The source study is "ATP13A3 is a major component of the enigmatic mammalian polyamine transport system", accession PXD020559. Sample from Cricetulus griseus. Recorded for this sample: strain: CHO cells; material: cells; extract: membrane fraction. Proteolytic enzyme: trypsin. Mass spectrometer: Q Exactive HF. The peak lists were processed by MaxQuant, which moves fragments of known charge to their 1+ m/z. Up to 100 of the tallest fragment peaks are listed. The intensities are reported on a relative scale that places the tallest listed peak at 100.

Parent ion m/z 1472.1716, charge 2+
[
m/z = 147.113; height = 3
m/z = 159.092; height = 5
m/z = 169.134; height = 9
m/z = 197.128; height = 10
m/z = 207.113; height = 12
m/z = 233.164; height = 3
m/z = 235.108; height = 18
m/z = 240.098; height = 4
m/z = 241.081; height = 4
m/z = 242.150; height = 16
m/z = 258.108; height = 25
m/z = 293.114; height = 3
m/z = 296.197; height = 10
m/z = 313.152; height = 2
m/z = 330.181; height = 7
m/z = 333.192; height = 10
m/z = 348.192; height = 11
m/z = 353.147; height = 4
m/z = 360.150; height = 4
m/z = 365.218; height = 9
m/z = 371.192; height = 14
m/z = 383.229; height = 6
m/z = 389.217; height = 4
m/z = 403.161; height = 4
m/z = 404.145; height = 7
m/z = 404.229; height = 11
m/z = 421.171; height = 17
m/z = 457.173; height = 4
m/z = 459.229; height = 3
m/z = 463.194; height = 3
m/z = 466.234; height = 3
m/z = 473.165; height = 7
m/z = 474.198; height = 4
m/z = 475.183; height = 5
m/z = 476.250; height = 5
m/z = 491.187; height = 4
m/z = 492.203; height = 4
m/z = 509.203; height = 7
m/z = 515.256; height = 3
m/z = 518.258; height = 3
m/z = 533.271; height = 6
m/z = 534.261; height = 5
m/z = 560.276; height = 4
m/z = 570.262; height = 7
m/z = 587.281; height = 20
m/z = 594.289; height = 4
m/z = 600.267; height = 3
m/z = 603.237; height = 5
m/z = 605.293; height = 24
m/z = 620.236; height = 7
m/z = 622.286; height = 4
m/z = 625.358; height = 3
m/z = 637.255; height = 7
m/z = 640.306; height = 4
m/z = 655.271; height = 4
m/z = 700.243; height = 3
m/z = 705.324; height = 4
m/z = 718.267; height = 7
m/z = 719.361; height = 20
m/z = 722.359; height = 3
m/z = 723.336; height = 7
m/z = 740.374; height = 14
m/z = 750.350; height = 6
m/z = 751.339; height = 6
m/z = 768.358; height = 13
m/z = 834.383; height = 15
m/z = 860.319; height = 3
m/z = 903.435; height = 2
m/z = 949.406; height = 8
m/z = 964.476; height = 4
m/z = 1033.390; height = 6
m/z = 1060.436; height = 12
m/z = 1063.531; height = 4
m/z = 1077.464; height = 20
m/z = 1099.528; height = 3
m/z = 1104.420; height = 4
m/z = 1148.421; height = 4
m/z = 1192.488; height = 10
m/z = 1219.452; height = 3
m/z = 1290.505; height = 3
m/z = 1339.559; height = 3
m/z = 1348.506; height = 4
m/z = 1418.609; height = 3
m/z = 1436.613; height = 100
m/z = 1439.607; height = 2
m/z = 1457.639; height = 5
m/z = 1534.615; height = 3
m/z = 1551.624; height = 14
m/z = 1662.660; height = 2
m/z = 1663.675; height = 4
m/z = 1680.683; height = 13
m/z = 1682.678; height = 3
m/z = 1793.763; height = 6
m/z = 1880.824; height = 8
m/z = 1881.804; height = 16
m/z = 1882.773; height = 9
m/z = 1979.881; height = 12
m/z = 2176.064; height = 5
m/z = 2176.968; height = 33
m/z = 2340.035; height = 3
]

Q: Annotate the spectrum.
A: y1 +K (147.113) | y2 +W (333.192) | y3 +A (404.229) | y4 +E (533.271) | y6 +DW (834.383) | y7 +D (949.406) | y8 +Q (1077.464) | y9 +D (1192.488) | y10 +F (1339.559) | y11 +P (1436.613) | y13 +ED (1680.683) | y14 +I (1793.763) | y16 +VS (1979.881) | b2 +SF (235.108) | b3 +I (348.192) | b4 +Q (476.250) | b5 +E (605.293) | b6 +Y (768.358) | b8 +PV (964.476) | y4-H2O (515.256) | y8-NH3 (1060.436) | y11-H2O (1418.609) | y12-NH3 (1534.615) | y13-H2O (1662.660) | b3-H2O (330.181) | b5-H2O (587.281) | b6-H2O (750.350) | a2 (207.113) | internal PV-CO (169.134) | internal PV (197.128) | internal QE-H2O (240.098) | internal IQ (242.150) | internal QE (258.108) | internal EY (293.114) | internal PVV (296.197) | internal IQE (371.192) | internal PVVS (383.229) | internal FIQ (389.217) | internal QEY-H2O (403.161) | internal QEY (421.171) | internal DPFD (475.183) | internal FIQE (518.258) | internal PFDQD (603.237) | internal PVVSIE (625.358) | internal PFDQDD (718.267) | imm. W (159.092) | y13-H2O isotope (1663.675)

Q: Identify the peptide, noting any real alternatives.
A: SFIQEYPVVSIEDPFDQDDWEAWK
Confidence in the match: 0.99
Other candidates: nothing close

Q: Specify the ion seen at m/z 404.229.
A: The ion y3 accounts for m/z 404.229: the last 3 residues (AWK), charge 1+.